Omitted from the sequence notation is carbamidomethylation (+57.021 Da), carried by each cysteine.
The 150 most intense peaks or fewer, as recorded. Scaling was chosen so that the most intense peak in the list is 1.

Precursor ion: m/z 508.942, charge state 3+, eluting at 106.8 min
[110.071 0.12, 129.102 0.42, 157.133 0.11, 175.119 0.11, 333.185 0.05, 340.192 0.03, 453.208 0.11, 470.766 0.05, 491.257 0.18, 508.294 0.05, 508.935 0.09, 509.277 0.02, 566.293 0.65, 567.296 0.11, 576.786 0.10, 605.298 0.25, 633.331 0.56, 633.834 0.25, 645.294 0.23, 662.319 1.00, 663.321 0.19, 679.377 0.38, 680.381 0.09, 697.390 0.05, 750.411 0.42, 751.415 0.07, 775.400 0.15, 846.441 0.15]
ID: HSVELIAIGNGTASR - 0.99
Modified residues: none; Chemical formula: C64H109N21O22; Intensity explained: 71%; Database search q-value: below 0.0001; Source protein: Transcriptional accessory protein (yhgF, Q88R88); Protein's organism: Pseudomonas putida; Observed mass: 1523.804 Da
Fragment assignments:
* 110.071 = imm. H
* 175.119 = y_1
* 333.185 = y_3
* 340.192 = b_6^2
* 453.208 = b_4
* 491.257 = y_5
* 566.293 = b_5
* 567.296 = b_5 iso1
* 605.298 = y_6
* 645.294 = y_7-NH3
* 662.319 = y_7
* 663.321 = y_7 iso1
* 679.377 = b_6
* 680.381 = b_6 iso1
* 750.411 = b_7
* 751.415 = b_7 iso1
* 775.400 = y_8
* 846.441 = y_9

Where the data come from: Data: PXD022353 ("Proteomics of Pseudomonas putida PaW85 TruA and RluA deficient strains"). The sample under study is from Pseudomonas putida KT2440. Sample conditions: strain: PaW85 (KT2440 isogenic); material: whole cells; genotype: wild type; medium: M9 glucose + casamino acids; time: mid-log phase. Digestion of the proteins employed trypsin. Data were collected on LTQ Orbitrap XL.